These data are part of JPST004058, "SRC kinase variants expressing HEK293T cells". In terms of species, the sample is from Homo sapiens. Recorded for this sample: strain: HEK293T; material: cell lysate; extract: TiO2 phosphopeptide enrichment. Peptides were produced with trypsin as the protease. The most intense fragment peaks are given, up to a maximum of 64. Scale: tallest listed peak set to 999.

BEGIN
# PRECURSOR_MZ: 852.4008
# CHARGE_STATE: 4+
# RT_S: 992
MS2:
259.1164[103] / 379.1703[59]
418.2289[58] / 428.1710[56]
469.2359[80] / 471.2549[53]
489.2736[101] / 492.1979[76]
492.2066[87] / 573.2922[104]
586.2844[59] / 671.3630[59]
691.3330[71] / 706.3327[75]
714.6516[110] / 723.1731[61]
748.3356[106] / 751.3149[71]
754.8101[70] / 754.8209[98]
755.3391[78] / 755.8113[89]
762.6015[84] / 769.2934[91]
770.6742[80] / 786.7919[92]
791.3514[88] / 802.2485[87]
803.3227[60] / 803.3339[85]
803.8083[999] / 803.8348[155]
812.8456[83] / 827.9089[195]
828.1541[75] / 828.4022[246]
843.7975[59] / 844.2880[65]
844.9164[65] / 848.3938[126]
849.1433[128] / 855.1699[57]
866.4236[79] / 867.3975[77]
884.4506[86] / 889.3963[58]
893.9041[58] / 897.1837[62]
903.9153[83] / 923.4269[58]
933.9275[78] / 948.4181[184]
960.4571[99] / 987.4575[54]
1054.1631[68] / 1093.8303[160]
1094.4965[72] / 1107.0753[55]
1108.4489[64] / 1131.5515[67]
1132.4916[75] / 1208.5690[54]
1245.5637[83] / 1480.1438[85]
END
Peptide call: KT(ph)EAPAAPAAQETKSDGAPASDSKPGSSEAAPSSK
Confidence: 30%
Also possible: KTEAPAAPAAQETKS(ph)DGAPASDSKPGSSEAAPSSK, 10%; KTEAPAAPAAQET(ph)KSDGAPASDSKPGSSEAAPSSK, 5%
Ions assigned for the first candidate: 418.2289 is y_4, 489.2736 is y_5, 573.2922 is y_12++, 923.4269 is y_20++, 1245.5637 is b_12, 867.3975 is b_17++, 471.2549 is y_5-H2O, 828.4022 is y_18-H2O++, 893.9041 is b_18-H2O++, 827.9089 is prec-H3PO4++++, 828.1541 is prec-H3PO4++++ iso1